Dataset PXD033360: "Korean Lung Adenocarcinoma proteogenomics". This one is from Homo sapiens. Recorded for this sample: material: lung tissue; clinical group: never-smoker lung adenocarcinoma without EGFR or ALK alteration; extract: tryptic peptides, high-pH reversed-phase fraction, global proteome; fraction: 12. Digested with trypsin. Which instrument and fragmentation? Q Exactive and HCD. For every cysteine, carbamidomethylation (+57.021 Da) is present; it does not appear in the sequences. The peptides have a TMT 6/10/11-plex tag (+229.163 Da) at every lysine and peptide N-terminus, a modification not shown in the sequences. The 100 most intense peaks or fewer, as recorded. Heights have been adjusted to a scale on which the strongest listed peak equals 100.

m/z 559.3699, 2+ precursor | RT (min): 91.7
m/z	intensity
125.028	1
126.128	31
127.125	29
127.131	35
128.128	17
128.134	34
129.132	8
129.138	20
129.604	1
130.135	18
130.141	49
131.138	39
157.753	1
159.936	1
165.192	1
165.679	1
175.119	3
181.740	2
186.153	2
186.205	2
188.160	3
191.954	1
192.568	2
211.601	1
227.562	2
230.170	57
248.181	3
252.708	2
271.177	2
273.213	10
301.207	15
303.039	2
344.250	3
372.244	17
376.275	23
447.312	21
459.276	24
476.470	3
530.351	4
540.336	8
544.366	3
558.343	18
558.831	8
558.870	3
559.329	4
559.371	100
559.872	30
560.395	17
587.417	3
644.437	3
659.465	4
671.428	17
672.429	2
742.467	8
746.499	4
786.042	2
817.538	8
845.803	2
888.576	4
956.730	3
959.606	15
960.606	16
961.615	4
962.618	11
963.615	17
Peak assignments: 376.275 y1 +K | 447.312 y2 +A | 659.465 y4 +VI | 746.499 y5 +S | 817.538 y6 +A | 301.207 b1 +A | 372.244 b2 +A | 459.276 b3 +S | 671.428 b5 +VI | 742.467 b6 +A | 540.336 b4-H2O | 273.213 a1 | 344.250 a2 | 559.371 p²⁺ | 230.170 whole tag | 126.128 tag reporter | 127.125 tag reporter | 127.131 tag reporter | 128.128 tag reporter | 128.134 tag reporter | 129.132 tag reporter | 129.138 tag reporter | 130.135 tag reporter | 130.141 tag reporter | 131.138 tag reporter | 559.872 p²⁺ isotope | 672.429 b5 isotope
Best hit: AASVIAK, near certain, 98%
Molecular formula: C45[13C]8H94N10[15N]2O13
Calculated monoisotopic mass: 1116.7272 Da
Precursor mass error: -1.8 ppm
Intensity explained: 79%
Cleavages seen: 5 of 6
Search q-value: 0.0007
Protein match: DNA polymerase beta (POLB, P06746)
Protein positions: 42-48
Observed mass: 1116.725 Da
Order not fixed by the main ion series: V4-I5